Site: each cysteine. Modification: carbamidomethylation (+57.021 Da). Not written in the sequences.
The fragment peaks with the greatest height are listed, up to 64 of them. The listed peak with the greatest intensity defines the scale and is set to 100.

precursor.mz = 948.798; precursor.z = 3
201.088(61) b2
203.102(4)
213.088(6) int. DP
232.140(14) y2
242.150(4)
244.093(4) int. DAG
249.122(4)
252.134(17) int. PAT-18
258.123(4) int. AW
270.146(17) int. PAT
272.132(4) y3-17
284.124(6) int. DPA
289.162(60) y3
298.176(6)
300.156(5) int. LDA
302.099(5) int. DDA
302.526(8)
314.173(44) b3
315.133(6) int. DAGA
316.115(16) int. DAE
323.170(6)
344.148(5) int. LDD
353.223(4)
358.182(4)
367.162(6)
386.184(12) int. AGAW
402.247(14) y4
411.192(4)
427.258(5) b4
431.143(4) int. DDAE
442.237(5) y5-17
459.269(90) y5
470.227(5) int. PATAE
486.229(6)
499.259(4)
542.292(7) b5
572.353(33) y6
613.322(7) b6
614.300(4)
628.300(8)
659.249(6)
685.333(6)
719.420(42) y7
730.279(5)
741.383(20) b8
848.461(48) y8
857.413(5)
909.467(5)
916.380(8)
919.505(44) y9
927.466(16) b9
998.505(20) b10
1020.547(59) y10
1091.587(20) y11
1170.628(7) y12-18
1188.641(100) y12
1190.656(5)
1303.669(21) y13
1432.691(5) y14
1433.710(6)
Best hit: AELLDAGAWALDDAEDPATAEFLGLGGR
Conf.: 99%
Modified residues: none
Formula: C125H190N32O44
Intensity explained: 88%
Cleavages seen: 21 of 27
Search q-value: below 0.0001
Residues whose order the peaks leave open: A1-E2, G7-A8, L11-A14, G27-R28

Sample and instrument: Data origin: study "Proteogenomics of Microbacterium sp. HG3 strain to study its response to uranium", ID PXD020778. Species: Microbacterium sp. Recorded for this sample: strain: HG3. The proteins had been digested by trypsin. Which instrument? Q Exactive HF.